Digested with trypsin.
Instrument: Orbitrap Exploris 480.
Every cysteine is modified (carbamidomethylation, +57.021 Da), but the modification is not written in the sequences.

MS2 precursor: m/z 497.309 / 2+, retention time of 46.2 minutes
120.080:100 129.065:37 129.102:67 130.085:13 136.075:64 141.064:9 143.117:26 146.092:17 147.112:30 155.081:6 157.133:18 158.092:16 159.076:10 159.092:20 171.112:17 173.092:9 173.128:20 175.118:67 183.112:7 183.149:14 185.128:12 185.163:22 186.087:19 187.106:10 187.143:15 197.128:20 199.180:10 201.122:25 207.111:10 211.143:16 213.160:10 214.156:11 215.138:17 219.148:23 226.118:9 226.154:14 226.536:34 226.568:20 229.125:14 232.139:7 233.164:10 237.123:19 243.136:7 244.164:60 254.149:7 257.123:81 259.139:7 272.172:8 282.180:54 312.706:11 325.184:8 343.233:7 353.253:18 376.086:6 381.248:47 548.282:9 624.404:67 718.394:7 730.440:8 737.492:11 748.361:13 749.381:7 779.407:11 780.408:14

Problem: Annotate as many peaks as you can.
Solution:
ion	m/z
y1	147.112
y2	244.164
y3	343.233
y6	624.404
y6^2	312.706
y7	737.492
b2	129.065
b3	257.123
y1-H2O	129.102
y1-NH3	130.085
y2-H2O	226.154
a3	229.125
internal-PLA	282.180
internal-PLAV	381.248

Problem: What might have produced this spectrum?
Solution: AGQIPLAVPK
Probability correct: 99%

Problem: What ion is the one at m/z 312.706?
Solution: The ion at m/z 312.706 is y6^2, corresponding to the last 6 residues (PLAVPK), charge 2+.

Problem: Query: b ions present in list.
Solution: b2 and b3.